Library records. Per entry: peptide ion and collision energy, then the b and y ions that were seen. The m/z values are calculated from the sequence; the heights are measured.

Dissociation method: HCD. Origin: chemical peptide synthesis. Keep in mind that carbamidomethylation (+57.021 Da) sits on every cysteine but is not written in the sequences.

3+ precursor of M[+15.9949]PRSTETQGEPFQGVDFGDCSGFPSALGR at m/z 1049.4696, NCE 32
175.119 Th / 18 = y1
232.140 Th / 20 = y2
295.142 Th / 2 = b5++
300.677 Th / 3 = y6++
345.224 Th / 13 = y3
410.187 Th / 3 = b7++
416.262 Th / 7 = y4
474.216 Th / 3 = b8++
502.727 Th / 7 = b9++
503.294 Th / 7 = y5
567.248 Th / 8 = b10++
589.276 Th / 4 = b5
600.346 Th / 100 = y6
615.775 Th / 7 = b11++
689.309 Th / 4 = b12++
718.319 Th / 14 = b6
747.415 Th / 10 = y7
753.338 Th / 3 = b13++
781.849 Th / 12 = b14++
804.436 Th / 22 = y8
819.367 Th / 8 = b7
891.468 Th / 25 = y9
947.425 Th / 21 = b8
1004.447 Th / 9 = b9
1007.460 Th / 6 = y19++
1051.499 Th / 36 = y10
1133.489 Th / 96 = b10
1166.526 Th / 13 = y11
1223.547 Th / 40 = y12
1370.616 Th / 27 = y13
1377.610 Th / 11 = b12
1485.643 Th / 39 = y14
1486.645 Th / 27 = b28++
1505.669 Th / 8 = b13
1584.711 Th / 7 = y15
1641.733 Th / 21 = y16
1661.759 Th / 3 = b15

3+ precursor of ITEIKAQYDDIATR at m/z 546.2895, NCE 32
175.119 Th / 47 = y1
215.139 Th / 37 = b2
276.167 Th / 5 = y2
344.182 Th / 9 = b3
347.204 Th / 19 = y3
460.288 Th / 23 = y4
575.315 Th / 23 = y5
590.801 Th / 54 = y10++
647.344 Th / 42 = y11++
690.342 Th / 27 = y6
711.865 Th / 35 = y12++
762.389 Th / 100 = y13++
853.405 Th / 27 = y7
981.464 Th / 21 = y8
1052.501 Th / 46 = y9
1177.573 Th / 6 = b10
1180.596 Th / 8 = y10

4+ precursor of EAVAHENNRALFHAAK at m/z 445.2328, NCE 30
147.113 Th / 28 = y1
201.087 Th / 7 = b2
213.627 Th / 11 = y4++
218.150 Th / 24 = y2
287.161 Th / 1 = y5++
289.187 Th / 33 = y3
381.212 Th / 4 = y10+++
424.227 Th / 4 = y11+++
426.246 Th / 11 = y4
469.913 Th / 100 = y12+++
493.592 Th / 76 = y13+++
514.293 Th / 2 = y9++
526.615 Th / 15 = y14+++
544.606 Th / 14 = b15+++
550.294 Th / 10 = y15+++
571.315 Th / 13 = y10++
573.314 Th / 6 = y5
603.305 Th / 2 = b11++
635.836 Th / 39 = y11++
704.366 Th / 12 = y12++
739.884 Th / 8 = y13++
757.436 Th / 2 = y7

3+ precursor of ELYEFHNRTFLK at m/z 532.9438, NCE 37
147.113 Th / 95 = y1
243.134 Th / 23 = b2
260.197 Th / 44 = y2
332.711 Th / 1 = y5++
389.732 Th / 13 = y6++
406.197 Th / 3 = b3
407.265 Th / 11 = y3
458.262 Th / 100 = y7++
508.313 Th / 9 = y4
531.796 Th / 89 = y8++
545.259 Th / 1 = b8++
595.783 Th / 4 = b9++
596.317 Th / 55 = y9++
664.414 Th / 12 = y5
677.849 Th / 52 = y10++
725.859 Th / 2 = b11++
734.391 Th / 4 = y11++
778.457 Th / 52 = y6
915.516 Th / 28 = y7
1062.584 Th / 18 = y8
1190.559 Th / 1 = b9
1191.627 Th / 5 = y9

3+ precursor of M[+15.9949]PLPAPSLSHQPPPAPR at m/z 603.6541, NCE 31
175.119 Th / 1 = y1
220.634 Th / 1 = y4++
245.095 Th / 28 = b2
269.161 Th / 6 = y5++
272.172 Th / 3 = y2
317.687 Th / 13 = y6++
343.209 Th / 1 = y3
358.180 Th / 39 = b3
440.262 Th / 6 = y4
450.246 Th / 2 = y8++
455.232 Th / 1 = b4
493.762 Th / 1 = y9++
524.268 Th / 3 = b10++
526.269 Th / 2 = b5
537.314 Th / 14 = y5
550.304 Th / 1 = y10++
588.298 Th / 4 = b11++
593.820 Th / 1 = y11++
634.367 Th / 100 = y6
636.824 Th / 1 = b12++
642.346 Th / 43 = y12++
677.865 Th / 9 = y13++
710.354 Th / 1 = b7
726.391 Th / 55 = y14++
762.426 Th / 11 = y7
782.933 Th / 6 = y15++
823.438 Th / 1 = b8
831.460 Th / 2 = y16++
899.485 Th / 5 = y8
910.470 Th / 2 = b9
986.517 Th / 6 = y9
1047.529 Th / 1 = b10
1099.601 Th / 1 = y10
1175.588 Th / 1 = b11
1186.633 Th / 1 = y11
1283.686 Th / 3 = y12
1354.723 Th / 1 = y13
1451.775 Th / 1 = y14

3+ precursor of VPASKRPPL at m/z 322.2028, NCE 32
132.102 Th / 1 = y1
197.128 Th / 1 = b2
229.155 Th / 23 = y2
305.705 Th / 5 = y5++
326.207 Th / 51 = y3
349.221 Th / 19 = y6++
384.740 Th / 20 = y7++
433.266 Th / 12 = y8++
482.309 Th / 24 = y4
610.404 Th / 24 = y5
697.436 Th / 88 = y6
768.473 Th / 100 = y7

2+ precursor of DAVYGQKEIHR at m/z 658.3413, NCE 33
175.119 Th / 43 = y1
187.071 Th / 52 = b2
286.140 Th / 60 = b3
312.178 Th / 30 = y2
425.262 Th / 23 = y3
434.243 Th / 20 = y7++
515.775 Th / 93 = y8++
565.309 Th / 41 = y9++
682.399 Th / 30 = y5
810.458 Th / 20 = y6
867.480 Th / 100 = y7
1030.543 Th / 97 = y8

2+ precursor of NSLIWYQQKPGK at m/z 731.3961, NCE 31
147.113 Th / 7 = y1
202.082 Th / 29 = b2
204.134 Th / 4 = y2
301.187 Th / 46 = y3
315.166 Th / 100 = b3
428.250 Th / 27 = b4
429.282 Th / 13 = y4
517.775 Th / 9 = y8++
557.341 Th / 9 = y5
574.317 Th / 14 = y9++
614.330 Th / 12 = b5
630.859 Th / 10 = y10++
674.375 Th / 5 = y11++
685.399 Th / 17 = y6
777.393 Th / 2 = b6
848.462 Th / 48 = y7
905.452 Th / 2 = b7
1033.510 Th / 3 = b8
1034.542 Th / 97 = y8
1147.626 Th / 37 = y9
1260.710 Th / 5 = y10

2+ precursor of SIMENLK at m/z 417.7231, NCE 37
147.113 Th / 67 = y1
201.123 Th / 37 = b2
260.197 Th / 64 = y2
374.240 Th / 60 = y3
503.282 Th / 42 = y4
634.323 Th / 100 = y5

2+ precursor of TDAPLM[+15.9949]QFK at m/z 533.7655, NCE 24
147.113 Th / 5 = y1
217.082 Th / 75 = b2
288.119 Th / 38 = b3
294.181 Th / 3 = y2
341.683 Th / 1 = y5++
385.172 Th / 2 = b4
390.210 Th / 59 = y6++
422.240 Th / 3 = y3
425.728 Th / 62 = y7++
483.242 Th / 2 = y8++
498.256 Th / 1 = b5
569.275 Th / 6 = y4
645.291 Th / 1 = b6
682.359 Th / 12 = y5
773.350 Th / 1 = b7
779.412 Th / 100 = y6
850.449 Th / 45 = y7
920.418 Th / 2 = b8
965.476 Th / 7 = y8

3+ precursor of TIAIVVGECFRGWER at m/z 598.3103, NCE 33
175.119 Th / 8 = y1
215.139 Th / 24 = b2
286.176 Th / 17 = b3
304.162 Th / 1 = y2
399.260 Th / 3 = b4
425.720 Th / 1 = y6++
490.241 Th / 1 = y3
498.329 Th / 1 = b5
505.735 Th / 4 = y7++
547.262 Th / 3 = y4
570.256 Th / 1 = y8++
598.767 Th / 18 = y9++
648.301 Th / 26 = y10++
697.835 Th / 42 = y11++
745.385 Th / 1 = b13++
754.377 Th / 23 = y12++
789.896 Th / 100 = y13++
846.438 Th / 1 = y14++
850.432 Th / 1 = y6
1010.463 Th / 1 = y7
1139.505 Th / 1 = y8
1196.527 Th / 1 = y9
1295.595 Th / 1 = y10

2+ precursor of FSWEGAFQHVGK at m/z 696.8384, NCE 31
147.113 Th / 25 = y1
204.134 Th / 33 = y2
235.108 Th / 22 = b2
303.203 Th / 14 = y3
421.187 Th / 10 = b3
422.227 Th / 5 = y8++
440.262 Th / 22 = y4
486.749 Th / 6 = y9++
550.230 Th / 10 = b4
568.320 Th / 11 = y5
579.788 Th / 46 = y10++
623.304 Th / 34 = y11++
715.389 Th / 29 = y6
786.426 Th / 14 = y7
843.447 Th / 100 = y8
972.490 Th / 47 = y9
1090.474 Th / 8 = b9
1158.569 Th / 22 = y10
1189.542 Th / 8 = b10
1245.601 Th / 12 = y11
1246.564 Th / 5 = b11

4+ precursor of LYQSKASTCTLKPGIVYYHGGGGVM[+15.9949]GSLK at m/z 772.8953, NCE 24
147.113 Th / 8 = y1
260.197 Th / 10 = y2
277.155 Th / 18 = b2
405.213 Th / 10 = b3
508.253 Th / 11 = y11++
737.714 Th / 27 = b19+++
756.721 Th / 19 = b20+++
800.068 Th / 8 = y23+++
823.747 Th / 19 = y24+++
846.765 Th / 10 = b24+++
854.430 Th / 100 = y17++
866.445 Th / 14 = y25+++
874.474 Th / 9 = b16++
878.440 Th / 31 = y10
879.457 Th / 12 = b8
895.456 Th / 25 = y26+++
895.777 Th / 56 = b25+++
918.477 Th / 18 = y18++
938.142 Th / 23 = y27+++
1015.499 Th / 12 = y11
1037.537 Th / 12 = b18++
1253.620 Th / 13 = b11

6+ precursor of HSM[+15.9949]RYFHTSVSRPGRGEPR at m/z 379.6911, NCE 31
136.589 Th / 3 = y2++
175.119 Th / 48 = y1
225.098 Th / 9 = b2
256.809 Th / 4 = y7+++
264.621 Th / 3 = b4++
272.172 Th / 100 = y2
336.183 Th / 4 = y6++
337.853 Th / 9 = y9+++
370.876 Th / 24 = y10+++
384.709 Th / 29 = y7++
399.886 Th / 89 = y11+++
419.687 Th / 7 = b6++
433.569 Th / 53 = y12+++
458.236 Th / 6 = y4
479.255 Th / 7 = y13+++
506.276 Th / 4 = y9++
528.278 Th / 4 = y14+++
599.326 Th / 6 = y11++